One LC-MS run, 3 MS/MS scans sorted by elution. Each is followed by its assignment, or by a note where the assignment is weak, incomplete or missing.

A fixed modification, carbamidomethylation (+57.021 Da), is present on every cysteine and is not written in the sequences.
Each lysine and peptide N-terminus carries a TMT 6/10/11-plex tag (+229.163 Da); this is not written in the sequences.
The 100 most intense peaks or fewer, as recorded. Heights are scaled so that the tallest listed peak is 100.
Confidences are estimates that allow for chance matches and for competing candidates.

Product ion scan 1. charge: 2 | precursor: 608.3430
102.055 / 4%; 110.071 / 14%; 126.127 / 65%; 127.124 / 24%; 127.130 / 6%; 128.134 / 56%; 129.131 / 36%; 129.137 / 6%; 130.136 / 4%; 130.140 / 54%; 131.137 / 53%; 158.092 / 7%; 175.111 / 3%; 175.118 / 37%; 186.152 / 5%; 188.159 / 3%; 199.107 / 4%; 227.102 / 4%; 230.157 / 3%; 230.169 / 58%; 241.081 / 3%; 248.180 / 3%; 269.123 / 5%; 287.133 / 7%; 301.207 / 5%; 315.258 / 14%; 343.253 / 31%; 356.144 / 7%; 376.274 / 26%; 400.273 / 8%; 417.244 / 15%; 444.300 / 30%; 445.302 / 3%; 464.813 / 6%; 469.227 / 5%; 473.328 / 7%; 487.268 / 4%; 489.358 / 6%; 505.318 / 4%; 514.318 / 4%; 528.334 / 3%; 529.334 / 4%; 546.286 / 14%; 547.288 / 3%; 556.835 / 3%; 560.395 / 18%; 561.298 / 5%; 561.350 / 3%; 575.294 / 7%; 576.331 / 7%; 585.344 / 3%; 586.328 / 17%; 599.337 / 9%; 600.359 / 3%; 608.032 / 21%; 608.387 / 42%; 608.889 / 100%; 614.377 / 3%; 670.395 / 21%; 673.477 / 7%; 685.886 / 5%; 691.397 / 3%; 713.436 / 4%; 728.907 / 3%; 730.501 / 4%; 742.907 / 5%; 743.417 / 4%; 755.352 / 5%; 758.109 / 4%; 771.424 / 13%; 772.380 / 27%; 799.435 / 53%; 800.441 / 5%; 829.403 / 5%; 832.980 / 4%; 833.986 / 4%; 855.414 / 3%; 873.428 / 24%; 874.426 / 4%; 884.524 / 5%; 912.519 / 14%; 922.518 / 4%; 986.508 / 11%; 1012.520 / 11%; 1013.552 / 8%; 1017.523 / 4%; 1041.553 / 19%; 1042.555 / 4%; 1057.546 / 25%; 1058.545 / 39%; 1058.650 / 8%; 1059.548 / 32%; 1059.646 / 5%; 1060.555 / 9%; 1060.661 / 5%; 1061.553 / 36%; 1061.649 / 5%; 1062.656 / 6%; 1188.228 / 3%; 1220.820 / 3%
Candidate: LTPEEIER 99%
Peaks accounted for: 102.055 is E immonium, 126.127 is reporter ion, 127.124 is reporter ion, 127.130 is reporter ion, 128.134 is reporter ion, 129.131 is reporter ion, 129.137 is reporter ion, 130.136 is reporter ion, 130.140 is reporter ion, 131.137 is reporter ion, 158.092 is y1-NH3, 175.118 is y1, 230.169 is whole tag, 287.133 is y2-NH3, 315.258 is a1, 343.253 is b1, 356.144 is int PEE, 417.244 is y3, 444.300 is b2, 445.302 is b2 M+1, 469.227 is int PEEI, 546.286 is y4, 547.288 is y4 M+1, 599.337 is prec-H2O++, 670.395 is b4, 755.352 is y6-NH3, 772.380 is y6, 799.435 is b5, 800.441 is b5 M+1, 855.414 is y7-H2O, 873.428 is y7, 874.426 is y7 M+1, 884.524 is a6, 912.519 is b6, 1041.553 is b7, 1042.555 is b7 M+1

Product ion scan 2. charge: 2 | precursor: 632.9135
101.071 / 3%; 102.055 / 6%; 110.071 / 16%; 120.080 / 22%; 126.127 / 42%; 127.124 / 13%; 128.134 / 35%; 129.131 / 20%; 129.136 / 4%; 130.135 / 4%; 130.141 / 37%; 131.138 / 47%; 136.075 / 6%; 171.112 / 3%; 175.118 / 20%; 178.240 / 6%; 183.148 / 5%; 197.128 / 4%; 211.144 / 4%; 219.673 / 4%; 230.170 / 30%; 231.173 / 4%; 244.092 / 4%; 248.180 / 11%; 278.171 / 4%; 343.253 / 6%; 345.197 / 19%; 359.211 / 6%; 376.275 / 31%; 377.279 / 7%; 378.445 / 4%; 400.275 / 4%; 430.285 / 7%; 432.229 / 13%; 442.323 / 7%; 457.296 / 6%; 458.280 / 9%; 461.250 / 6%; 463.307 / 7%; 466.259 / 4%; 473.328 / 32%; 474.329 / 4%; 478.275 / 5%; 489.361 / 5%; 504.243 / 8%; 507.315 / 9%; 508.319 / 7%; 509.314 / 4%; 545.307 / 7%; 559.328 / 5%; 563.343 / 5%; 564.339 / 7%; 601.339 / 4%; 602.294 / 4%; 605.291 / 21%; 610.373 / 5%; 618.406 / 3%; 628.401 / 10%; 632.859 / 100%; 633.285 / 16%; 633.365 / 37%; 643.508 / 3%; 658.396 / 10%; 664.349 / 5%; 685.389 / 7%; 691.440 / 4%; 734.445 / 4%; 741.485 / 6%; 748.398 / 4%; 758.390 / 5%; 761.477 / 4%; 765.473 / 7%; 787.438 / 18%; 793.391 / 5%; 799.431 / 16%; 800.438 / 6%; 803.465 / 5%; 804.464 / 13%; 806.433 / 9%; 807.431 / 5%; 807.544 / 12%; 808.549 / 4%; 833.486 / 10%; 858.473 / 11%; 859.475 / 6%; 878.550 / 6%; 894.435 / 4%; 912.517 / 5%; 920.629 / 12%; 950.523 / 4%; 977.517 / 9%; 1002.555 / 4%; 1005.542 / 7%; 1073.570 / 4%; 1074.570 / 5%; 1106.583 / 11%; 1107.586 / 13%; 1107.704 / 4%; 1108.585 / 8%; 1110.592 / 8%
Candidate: DLPPILLVR 70%
Peaks accounted for: 126.127 is reporter ion, 127.124 is reporter ion, 128.134 is reporter ion, 129.131 is reporter ion, 129.136 is reporter ion, 130.135 is reporter ion, 130.141 is reporter ion, 131.138 is reporter ion, 175.118 is y1, 230.170 is whole tag, 231.173 is whole tag M+1, 345.197 is b1, 430.285 is a2, 458.280 is b2, 765.473 is b5, 807.544 is y7, 808.549 is y7 M+1, 878.550 is b6, 920.629 is y8

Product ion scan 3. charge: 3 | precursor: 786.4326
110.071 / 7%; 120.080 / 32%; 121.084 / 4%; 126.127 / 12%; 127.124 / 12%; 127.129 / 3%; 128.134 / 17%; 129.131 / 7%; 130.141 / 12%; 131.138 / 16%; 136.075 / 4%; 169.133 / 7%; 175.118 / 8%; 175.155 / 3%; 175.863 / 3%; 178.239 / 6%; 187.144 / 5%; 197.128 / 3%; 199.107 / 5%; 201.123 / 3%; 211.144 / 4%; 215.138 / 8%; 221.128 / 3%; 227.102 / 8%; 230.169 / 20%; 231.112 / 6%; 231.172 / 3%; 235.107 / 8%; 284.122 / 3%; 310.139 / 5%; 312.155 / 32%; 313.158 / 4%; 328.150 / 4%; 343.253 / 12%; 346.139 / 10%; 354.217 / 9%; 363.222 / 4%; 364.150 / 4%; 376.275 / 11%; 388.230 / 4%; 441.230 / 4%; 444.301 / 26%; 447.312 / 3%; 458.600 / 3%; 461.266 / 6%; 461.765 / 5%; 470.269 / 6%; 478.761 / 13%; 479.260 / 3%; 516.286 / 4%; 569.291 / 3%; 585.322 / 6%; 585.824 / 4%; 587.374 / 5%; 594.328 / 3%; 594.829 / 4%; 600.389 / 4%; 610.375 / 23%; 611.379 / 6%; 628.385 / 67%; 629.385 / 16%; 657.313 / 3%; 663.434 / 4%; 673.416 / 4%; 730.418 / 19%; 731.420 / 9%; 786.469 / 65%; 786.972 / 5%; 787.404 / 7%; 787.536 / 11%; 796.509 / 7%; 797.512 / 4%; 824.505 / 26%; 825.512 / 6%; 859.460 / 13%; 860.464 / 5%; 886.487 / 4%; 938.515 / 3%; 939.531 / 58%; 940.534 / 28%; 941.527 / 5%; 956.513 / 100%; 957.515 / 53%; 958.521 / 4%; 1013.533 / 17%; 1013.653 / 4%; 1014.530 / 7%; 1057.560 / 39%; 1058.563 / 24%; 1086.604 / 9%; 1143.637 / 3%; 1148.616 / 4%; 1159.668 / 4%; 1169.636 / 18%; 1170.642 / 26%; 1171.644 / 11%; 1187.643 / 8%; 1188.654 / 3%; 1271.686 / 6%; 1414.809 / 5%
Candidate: LTPSPVDFTITPETLQNVR 99%
Peaks accounted for: 120.080 is F immonium, 121.084 is F immonium M+1, 126.127 is reporter ion, 127.124 is reporter ion, 127.129 is reporter ion, 128.134 is reporter ion, 129.131 is reporter ion, 130.141 is reporter ion, 131.138 is reporter ion, 169.133 is int PV-CO, 175.118 is y1, 187.144 is int TI-CO, 197.128 is int PV, 199.107 is int TP, 215.138 is int TI, 227.102 is int PE, 230.169 is whole tag, 231.172 is whole tag M+1, 310.139 is int TPE-H2O, 312.155 is int PVD, 313.158 is int PVD M+1, 328.150 is int TPE, 343.253 is b1, 346.139 is int DFT-H2O, 364.150 is int DFT, 388.230 is y3, 441.230 is int ITPE, 444.301 is b2, 478.761 is y8++, 479.260 is y8++ M+1, 516.286 is y4, 569.291 is int PETLQ, 600.389 is a4, 610.375 is b4-H2O, 611.379 is b4-H2O M+1, 628.385 is b4, 629.385 is b4 M+1, 730.418 is y6, 731.420 is y6 M+1, 796.509 is a6, 797.512 is a6 M+1, 824.505 is b6, 825.512 is b6 M+1, 859.460 is y7, 860.464 is y7 M+1, 939.531 is b7, 940.534 is b7 M+1, 956.513 is y8, 957.515 is y8 M+1, 958.521 is y8 M+2, 1057.560 is y9, 1058.563 is y9 M+1, 1086.604 is b8, 1169.636 is b9-H2O, 1170.642 is y10, 1171.644 is y10 M+1, 1187.643 is b9, 1188.654 is b9 M+1, 1271.686 is y11

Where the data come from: Sample origin: Felis catus. The study profiles metabolic reprogramming in the kidneys of domestic cats with spontaneous chronic kidney disease, comparing healthy controls, early-stage (IRIS 1/2) and late-stage (IRIS 3/4) CKD. Renal cortex and medulla proteomes were measured with TMT 6-plex multiplexing, with pooled reference channels in every set, alongside serum metabolomics and tissue RNA-seq. Conditions of this sample: material: kidney cortex. Proteins were digested with trypsin. What were the spectra measured on? Orbitrap Fusion Lumos.